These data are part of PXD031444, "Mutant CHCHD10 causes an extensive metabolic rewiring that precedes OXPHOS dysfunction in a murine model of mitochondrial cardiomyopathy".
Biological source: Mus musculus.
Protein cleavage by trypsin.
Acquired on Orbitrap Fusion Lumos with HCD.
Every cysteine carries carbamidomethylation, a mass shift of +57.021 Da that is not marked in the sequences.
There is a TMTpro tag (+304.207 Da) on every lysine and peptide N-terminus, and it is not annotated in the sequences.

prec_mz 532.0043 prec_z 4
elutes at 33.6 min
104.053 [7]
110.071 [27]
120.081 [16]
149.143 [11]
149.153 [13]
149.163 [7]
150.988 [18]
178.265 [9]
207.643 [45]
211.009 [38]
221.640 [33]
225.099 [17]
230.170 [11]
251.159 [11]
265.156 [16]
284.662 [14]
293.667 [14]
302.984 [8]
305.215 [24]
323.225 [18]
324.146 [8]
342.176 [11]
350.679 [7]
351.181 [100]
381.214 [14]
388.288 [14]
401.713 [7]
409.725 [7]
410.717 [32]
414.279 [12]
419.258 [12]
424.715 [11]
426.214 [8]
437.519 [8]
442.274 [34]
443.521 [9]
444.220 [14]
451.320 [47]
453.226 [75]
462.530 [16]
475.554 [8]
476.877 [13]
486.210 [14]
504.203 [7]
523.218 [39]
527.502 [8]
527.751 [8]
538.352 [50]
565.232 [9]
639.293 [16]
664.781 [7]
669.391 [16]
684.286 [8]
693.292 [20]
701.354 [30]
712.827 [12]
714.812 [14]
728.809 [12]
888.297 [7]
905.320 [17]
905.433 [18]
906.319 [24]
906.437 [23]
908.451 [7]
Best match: HSGDFGADAQGAMSK with a calcium ion in place of two protons (+37.947 Da) (unlocalised)
Assignment confidence: 90%
From protein: Myoglobin (Mb, P04247); Organism: Mus musculus; Neutral mass: 2123.988 Da
Annotation: 104.053 -> M immonium; 110.071 -> H immonium; 120.081 -> F immonium; 221.640 -> b1 2+; 265.156 -> b2 2+; 284.662 -> b3-H2O 2+; 293.667 -> b3 2+; 305.215 -> cleaved tag; 342.176 -> b4-H2O 2+; 351.181 -> b4 2+; 414.279 -> a1; 424.715 -> b5 2+; 442.274 -> b1; 444.220 -> b6-H2O 2+; 451.320 -> y1; 453.226 -> b6 2+; 527.502 -> p-H2O 4+; 527.751 -> p-NH3 4+; 538.352 -> y2; 565.232 -> b8 2+; 639.293 -> y10 2+; 664.781 -> b10 2+; 669.391 -> y3; 684.286 -> b11-H2O 2+; 693.292 -> b11 2+; 701.354 -> b4; 712.827 -> y11 2+; 728.809 -> b12 2+